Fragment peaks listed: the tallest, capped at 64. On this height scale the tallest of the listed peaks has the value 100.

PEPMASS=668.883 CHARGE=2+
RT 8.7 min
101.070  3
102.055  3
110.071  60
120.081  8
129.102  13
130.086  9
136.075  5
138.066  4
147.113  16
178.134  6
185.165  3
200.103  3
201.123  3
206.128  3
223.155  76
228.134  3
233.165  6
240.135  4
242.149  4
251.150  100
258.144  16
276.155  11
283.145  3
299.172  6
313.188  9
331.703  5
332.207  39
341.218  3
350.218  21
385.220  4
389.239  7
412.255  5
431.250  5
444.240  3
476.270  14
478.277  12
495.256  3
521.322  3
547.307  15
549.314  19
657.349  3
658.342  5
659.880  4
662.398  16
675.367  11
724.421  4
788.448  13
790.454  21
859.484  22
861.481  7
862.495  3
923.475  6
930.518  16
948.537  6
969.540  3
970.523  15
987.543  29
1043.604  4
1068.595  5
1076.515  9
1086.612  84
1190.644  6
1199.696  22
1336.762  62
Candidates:
  HLVQALQASLEK	99%
Modifications: none; Matched intensity: 90%; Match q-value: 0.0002; Order not fixed by the main ion series: none
Peak identities:
101.070,imm. Q
102.055,imm. E
110.071,imm. H
129.102,y1-H2O
130.086,y1-NH3
147.113,y1
200.103,QA internal
201.123,SL internal
223.155,a2
228.134,VQ internal
242.149,LQ internal
251.150,b2
258.144,y2-H2O
276.155,y2
299.172,VQA internal
313.188,QAL internal
331.703,b6++
332.207,b3-H2O
341.218,LVQ internal
350.218,b3
389.239,y3
412.255,LVQA internal
431.250,b8++
476.270,y4
478.277,b4
521.322,a5
547.307,y5
549.314,b5
657.349,y6-H2O
658.342,y6-NH3
659.880,p-H2O++
662.398,b6
675.367,y6
788.448,y7
790.454,b7
859.484,y8
930.518,b9-H2O
969.540,y9-H2O
970.523,y9-NH3
987.543,y9
1043.604,b10-H2O
1068.595,y10-H2O
1086.612,y10
1190.644,b11
1199.696,y11
1336.762,p

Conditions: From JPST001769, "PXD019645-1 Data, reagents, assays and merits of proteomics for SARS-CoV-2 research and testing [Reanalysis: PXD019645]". Protein digestion was performed with trypsin. The mass spectrometer used for acquisition was Orbitrap Fusion Lumos.